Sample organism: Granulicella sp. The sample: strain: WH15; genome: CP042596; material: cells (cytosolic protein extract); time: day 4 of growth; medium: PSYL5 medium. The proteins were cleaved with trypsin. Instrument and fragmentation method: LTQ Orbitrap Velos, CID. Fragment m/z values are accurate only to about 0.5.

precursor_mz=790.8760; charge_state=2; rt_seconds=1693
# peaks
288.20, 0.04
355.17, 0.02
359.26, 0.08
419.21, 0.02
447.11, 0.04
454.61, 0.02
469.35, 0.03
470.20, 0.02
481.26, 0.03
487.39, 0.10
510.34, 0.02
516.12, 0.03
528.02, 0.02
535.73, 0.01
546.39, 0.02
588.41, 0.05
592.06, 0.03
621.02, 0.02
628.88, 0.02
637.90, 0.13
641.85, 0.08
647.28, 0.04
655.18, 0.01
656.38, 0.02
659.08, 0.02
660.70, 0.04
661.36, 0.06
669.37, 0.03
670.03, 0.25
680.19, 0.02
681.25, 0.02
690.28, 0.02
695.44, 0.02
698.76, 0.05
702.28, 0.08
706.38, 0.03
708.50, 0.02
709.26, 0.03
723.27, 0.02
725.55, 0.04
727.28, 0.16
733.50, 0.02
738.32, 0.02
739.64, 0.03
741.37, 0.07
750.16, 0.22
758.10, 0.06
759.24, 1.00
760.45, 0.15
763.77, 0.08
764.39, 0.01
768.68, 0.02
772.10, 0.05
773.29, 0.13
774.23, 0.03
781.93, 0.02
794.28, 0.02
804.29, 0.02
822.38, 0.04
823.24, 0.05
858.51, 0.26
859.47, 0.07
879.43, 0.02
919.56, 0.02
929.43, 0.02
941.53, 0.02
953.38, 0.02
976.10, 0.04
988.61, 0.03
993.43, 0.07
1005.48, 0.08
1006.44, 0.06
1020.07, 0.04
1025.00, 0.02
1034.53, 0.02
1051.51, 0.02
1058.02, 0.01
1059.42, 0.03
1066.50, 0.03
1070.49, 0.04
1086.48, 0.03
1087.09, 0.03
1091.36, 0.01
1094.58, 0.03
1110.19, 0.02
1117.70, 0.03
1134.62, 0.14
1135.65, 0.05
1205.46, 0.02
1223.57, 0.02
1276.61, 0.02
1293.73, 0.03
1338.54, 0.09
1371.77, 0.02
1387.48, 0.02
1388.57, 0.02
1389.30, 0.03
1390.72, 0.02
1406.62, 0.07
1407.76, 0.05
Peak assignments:
- 288.20: y2
- 359.26: y3
- 487.39: y4
- 588.41: y5
- 759.24: y7
- 858.51: y8
- 1005.48: y9
- 1134.62: y10
- 1338.54: y12
- 670.03: y12++
- 822.38: b7
- 993.43: b9
- 1094.58: b10
- 1406.62: b13
- 469.35: y4-H2O
- 741.37: y7-H2O
- 804.29: b7-H2O
- 1388.57: b13-H2O
- 419.21: a4
- 1066.50: a10
- 781.93: parent-H2O++
- 859.47: y8 M+1
- 1006.44: y9 M+1
- 1135.65: y10 M+1
- 1407.76: b13 M+1
Peptide candidates: {"IEGM(+15.99)EM(+15.99)VGNTQAIR": 0.99}
Modified residues: oxidation on M4 and oxidation on M6
Chemical formula: C63H109N19O24S2
Monoisotopic mass: 1579.7334 Da
Mass error: +2.5 ppm
Cleavages seen: 10 of 13
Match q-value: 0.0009
Measured neutral mass: 1579.737 Da